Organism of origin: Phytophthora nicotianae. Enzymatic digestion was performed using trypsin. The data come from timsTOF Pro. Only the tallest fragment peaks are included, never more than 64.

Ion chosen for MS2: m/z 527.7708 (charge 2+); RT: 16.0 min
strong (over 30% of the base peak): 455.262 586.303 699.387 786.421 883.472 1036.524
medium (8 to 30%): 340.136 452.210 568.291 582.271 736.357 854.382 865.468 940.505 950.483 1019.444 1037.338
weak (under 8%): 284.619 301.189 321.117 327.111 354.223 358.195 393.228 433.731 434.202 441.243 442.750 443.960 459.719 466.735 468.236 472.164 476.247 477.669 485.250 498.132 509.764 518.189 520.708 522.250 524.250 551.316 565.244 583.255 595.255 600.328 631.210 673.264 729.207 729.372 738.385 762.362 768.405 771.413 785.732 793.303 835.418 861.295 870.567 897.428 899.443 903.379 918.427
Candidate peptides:
* NGPSLMPGGPK (firm)
PTMs: none | Chemical formula: C45H75N13O14S | Calculated monoisotopic mass: 1053.5277 Da | Error: -0.6 ppm | Intensity explained: 56% | Bond coverage: 6 of 10 | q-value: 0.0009 | Measured neutral mass: 1053.527 Da
Assignments: 883.47 y(9), 586.30 y(6), 786.42 y(8), 455.26 y(5), 699.39 y(7), 582.27 b(6)-18, 452.21 b(5)-17, 865.47 y(9)-18, 768.41 y(8)-18, 301.19 y(3), 433.73 y(9)-17^2, 583.26 b(6)-17